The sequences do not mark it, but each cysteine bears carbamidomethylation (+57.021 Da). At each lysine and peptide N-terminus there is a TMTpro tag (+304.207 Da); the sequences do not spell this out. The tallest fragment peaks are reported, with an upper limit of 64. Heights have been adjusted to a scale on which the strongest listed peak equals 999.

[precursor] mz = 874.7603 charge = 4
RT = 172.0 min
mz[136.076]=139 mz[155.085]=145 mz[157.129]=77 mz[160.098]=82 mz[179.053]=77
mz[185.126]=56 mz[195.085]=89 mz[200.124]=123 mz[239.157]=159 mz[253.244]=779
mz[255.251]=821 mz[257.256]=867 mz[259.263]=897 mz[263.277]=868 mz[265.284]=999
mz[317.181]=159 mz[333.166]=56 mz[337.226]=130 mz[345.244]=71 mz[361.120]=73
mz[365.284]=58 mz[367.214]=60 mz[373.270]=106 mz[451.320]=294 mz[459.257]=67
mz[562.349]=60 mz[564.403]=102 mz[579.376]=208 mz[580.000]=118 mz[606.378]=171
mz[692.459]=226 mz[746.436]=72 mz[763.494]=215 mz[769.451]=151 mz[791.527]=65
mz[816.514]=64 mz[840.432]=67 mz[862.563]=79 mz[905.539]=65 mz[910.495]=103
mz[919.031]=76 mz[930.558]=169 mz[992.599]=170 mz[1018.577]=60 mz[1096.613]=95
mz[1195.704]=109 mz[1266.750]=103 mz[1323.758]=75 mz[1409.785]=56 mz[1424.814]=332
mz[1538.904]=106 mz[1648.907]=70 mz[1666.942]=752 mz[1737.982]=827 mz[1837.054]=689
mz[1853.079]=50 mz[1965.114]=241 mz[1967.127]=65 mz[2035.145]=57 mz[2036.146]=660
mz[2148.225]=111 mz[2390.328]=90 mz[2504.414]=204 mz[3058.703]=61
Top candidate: TKEEVAGTLEAVQAIQNITQALQK (confidence 99%)
Mods: only the fixed ones; Formula: C135[13C]21H266N34[15N]6O48; Precursor mass error: -0.3 ppm; Observed mass: 3495.012 Da; Stretches of unproven order: T1-V5, I15-I18, T19-Q20
Fragment ions: [(451.320, "y1"), (579.376, "y2"), (692.459, "y3"), (763.494, "y4"), (992.599, "y6"), (1195.704, "b5"), (1266.750, "b6"), (1323.758, "b7"), (1424.814, "b8"), (769.451, "b9(2+)"), (1666.942, "b10"), (1737.982, "b11"), (1837.054, "b12"), (919.031, "b12(2+)"), (1965.114, "b13"), (2036.146, "b14"), (1018.577, "b14(2+)"), (2504.414, "b18"), (562.349, "y2-17")]
Probable co-eluting peptide: ISTPLNPGNPVNNQVFIQEYVANLLK, 4+, precursor 873.50. Ions: y2 564.403, b3 606.378, y4 791.527, b5 816.514, y5 862.563, b6 930.558

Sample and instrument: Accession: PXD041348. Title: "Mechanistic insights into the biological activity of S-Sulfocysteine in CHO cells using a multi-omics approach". Source species: Cricetulus griseus. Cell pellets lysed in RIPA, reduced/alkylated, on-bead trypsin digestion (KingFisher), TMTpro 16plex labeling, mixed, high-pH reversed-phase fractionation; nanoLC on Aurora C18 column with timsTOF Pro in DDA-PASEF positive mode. Proteolysis: trypsin. Source instrument: timsTOF Pro.